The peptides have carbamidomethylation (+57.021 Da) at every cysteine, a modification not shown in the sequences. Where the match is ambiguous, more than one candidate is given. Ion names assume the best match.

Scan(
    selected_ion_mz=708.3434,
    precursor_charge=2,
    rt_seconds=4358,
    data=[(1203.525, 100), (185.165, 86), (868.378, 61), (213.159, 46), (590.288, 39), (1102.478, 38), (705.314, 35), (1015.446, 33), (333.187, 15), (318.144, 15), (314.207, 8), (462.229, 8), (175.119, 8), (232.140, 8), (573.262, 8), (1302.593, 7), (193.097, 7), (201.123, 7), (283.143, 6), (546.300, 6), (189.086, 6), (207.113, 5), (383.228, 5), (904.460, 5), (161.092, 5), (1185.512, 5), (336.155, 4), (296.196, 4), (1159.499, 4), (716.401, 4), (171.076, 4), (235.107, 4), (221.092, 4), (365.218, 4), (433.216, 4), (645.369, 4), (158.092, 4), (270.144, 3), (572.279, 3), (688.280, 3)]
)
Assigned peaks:
175.119 → y(1)
232.140 → y(2)
333.187 → y(3)
462.229 → y(4)
590.288 → y(5)
705.314 → y(6)
868.378 → y(7)
1015.446 → y(8)
1102.478 → y(9)
1203.525 → y(10)
1302.593 → y(11)
213.159 → b(2)
314.207 → b(3)
158.092 → y(1)-NH3
572.279 → y(5)-H2O
573.262 → y(5)-NH3
1185.512 → y(10)-H2O
296.196 → b(3)-H2O
383.228 → b(4)-H2O
185.165 → a(2)
161.092 → int. TS-CO
171.076 → int. TS-H2O
189.086 → int. TS
201.123 → int. VT
207.113 → int. SF-CO
235.107 → int. SF
318.144 → int. TSF-H2O
336.155 → int. TSF
Rank 1: IVTSFYDQETGR
Confidence in the match: confident, 99%
Close rivals: none close
Elemental formula: C62H94N16O22; Explained intensity: 91%; Backbone bonds with an ion: 11 of 11; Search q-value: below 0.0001; From protein: Peptidase, M20/M25/M40 family (SPO2597, Q5LQ96); Location: 237-248; Organism: Ruegeria pomeroyi; Measured neutral mass: 1414.672 Da; Residues the ladder does not order: none
Likely interfering peptide: GYDSSGMAVLSNGR/2 at m/z 707.32, with b(2) 221.092, y(4) 433.216, y(5) 546.300, y(6) 645.369, y(7) 716.401, y(9) 904.460

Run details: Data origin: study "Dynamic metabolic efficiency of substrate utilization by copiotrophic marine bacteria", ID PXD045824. The study's record names Alteromonas macleodii and Ruegeria pomeroyi DSS-3. Sample details: strain: DSS-3; material: cells; medium: acetate. Cleavage enzyme: trypsin. The mass spectrometer used for acquisition was Orbitrap Fusion.